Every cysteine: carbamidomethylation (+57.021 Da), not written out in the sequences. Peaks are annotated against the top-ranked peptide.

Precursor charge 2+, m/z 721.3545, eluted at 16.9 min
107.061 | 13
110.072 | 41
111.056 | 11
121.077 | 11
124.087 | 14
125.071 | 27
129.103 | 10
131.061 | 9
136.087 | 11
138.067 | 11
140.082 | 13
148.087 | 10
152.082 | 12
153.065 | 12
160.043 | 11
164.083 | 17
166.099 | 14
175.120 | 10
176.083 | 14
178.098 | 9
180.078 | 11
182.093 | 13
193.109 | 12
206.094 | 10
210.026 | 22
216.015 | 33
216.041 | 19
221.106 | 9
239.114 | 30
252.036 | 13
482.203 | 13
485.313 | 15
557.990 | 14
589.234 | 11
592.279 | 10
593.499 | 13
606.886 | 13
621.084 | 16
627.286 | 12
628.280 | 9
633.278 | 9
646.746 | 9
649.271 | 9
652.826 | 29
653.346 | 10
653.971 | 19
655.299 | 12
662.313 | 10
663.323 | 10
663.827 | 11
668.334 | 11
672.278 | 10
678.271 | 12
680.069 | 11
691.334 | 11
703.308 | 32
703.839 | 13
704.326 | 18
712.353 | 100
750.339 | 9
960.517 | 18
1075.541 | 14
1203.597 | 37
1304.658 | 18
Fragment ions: {"imm(H)": 110.07, "y1": 175.12, "b2-H2O": 221.11, "b2": 239.11, "b4": 482.20, "y11²⁺": 652.83, "precursor-H2O²⁺": 712.35, "y8": 960.52, "y9": 1075.54, "y10": 1203.60, "y11": 1304.66}
Candidate peptides: {"HTQDATEKENLR": "fairly confident, 90%"}
Monoisotopic mass: 1440.6957 Da
Precursor error: -0.9 ppm
Share of listed intensity explained: 31%
Bonds covered: 5 of 11
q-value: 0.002
Neutral mass: 1440.694 Da

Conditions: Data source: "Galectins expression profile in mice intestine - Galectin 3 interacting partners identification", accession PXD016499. Derived from Mus musculus. Sample conditions: strain: C57BL/6; material: jejunum enterocytes. Proteolysis was carried out with trypsin. Spectra were acquired by HCD fragmentation.